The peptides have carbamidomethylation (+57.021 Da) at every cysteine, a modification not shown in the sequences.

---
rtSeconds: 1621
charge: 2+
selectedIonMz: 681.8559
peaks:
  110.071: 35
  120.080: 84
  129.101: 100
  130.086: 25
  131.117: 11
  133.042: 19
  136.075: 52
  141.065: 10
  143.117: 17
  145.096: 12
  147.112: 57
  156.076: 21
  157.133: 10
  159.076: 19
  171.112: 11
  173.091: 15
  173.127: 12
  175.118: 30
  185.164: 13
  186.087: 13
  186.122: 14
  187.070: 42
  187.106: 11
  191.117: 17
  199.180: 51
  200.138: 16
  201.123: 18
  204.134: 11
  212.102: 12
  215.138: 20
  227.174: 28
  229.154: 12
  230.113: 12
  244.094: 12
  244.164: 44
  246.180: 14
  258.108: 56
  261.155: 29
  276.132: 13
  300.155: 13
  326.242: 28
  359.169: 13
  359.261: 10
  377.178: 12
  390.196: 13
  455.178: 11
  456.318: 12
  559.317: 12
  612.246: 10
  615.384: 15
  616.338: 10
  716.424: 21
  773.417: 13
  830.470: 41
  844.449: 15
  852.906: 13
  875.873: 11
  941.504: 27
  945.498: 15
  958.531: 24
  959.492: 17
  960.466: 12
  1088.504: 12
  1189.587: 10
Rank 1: ADAFQNTGAQLVK
Certainty: confident, 99%
Molecular formula: C59H95N17O20
Intensity explained: 40%
Neutral mass: 1361.697 Da
Specificity: one end was not made by the enzyme
Order not shown by the fragments: A1-D2, G8-Q10
Fragment annotation:
  147.112 y1
  246.180 y2
  359.261 y3
  615.384 y6
  716.424 y7
  830.470 y8
  958.531 y9
  187.070 b2
  258.108 b3
  129.101 y1-H2O
  130.086 y1-NH3
  229.154 y2-NH3
  941.504 y9-NH3
  159.076 a2
  230.113 a3
  120.080 immonium F

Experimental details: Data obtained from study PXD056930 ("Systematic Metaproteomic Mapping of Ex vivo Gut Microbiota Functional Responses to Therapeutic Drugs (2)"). Sample details: organism: human gut metagenome; material: feces (ex vivo cultured gut microbiota). Digested with trypsin. MS2 spectra: HCD, acquired on Orbitrap Exploris 480.